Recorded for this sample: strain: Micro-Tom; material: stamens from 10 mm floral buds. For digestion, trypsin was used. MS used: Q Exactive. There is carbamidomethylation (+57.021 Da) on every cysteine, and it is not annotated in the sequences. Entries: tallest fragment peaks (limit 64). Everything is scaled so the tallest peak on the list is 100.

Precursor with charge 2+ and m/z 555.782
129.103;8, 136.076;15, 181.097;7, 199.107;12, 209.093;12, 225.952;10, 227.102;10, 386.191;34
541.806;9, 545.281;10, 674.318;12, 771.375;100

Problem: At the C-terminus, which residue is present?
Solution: Arginine, symbol R.

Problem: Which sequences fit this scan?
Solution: EPIPENQQR
Estimated confidence: 99%

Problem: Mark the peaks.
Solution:
199.107  a_2
209.093  b_2-H2O
227.102  b_2
386.191  y_6^2
545.281  y_4
674.318  y_5
771.375  y_6

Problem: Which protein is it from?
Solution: Uncharacterized protein (LOC101268460, A0A3Q7GL87), residues 131 to 139.

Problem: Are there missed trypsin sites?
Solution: No, none.